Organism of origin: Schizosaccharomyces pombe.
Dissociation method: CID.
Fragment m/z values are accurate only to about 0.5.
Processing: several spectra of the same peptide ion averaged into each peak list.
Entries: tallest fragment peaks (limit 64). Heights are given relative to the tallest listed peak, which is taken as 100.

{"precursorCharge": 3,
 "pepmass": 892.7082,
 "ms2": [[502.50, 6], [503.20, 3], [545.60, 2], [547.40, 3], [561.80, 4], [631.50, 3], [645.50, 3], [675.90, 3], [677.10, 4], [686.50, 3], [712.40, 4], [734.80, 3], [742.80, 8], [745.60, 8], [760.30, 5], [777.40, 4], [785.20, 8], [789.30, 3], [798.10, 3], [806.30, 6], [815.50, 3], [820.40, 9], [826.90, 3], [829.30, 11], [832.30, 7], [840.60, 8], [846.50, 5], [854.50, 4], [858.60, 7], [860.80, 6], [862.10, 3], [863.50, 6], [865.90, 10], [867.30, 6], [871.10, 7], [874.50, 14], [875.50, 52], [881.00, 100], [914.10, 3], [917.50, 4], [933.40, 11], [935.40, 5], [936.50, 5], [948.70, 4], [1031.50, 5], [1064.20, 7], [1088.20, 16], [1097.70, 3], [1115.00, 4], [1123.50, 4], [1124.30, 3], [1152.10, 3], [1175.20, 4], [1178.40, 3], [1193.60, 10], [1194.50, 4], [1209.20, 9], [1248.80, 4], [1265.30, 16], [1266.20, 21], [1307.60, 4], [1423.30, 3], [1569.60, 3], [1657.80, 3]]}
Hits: {"YGLLDDEEEENDM[+15.9949]SSTSNEAGNLK": "99%"}
Calculated mass: 2675.1028 Da
Backbone bonds with an ion: 14 of 23
Protein: Nucleoporin nup189 (nup189, Q9UTK4)
Protein's organism: Schizosaccharomyces pombe
Marked peaks: y14 2+ 742.80, y7 745.60, b13 2+ 785.20, b7 806.30, b14 2+ 829.30, y8 832.30, y9 933.40, b8 935.40, b19 2+ 1088.20, b20 2+ 1123.50, b21 2+ 1152.10, b10 1193.60, b10 M+1 1194.50, b22 2+ 1209.20, b23 2+ 1265.30, b11 1307.60, b13 1569.60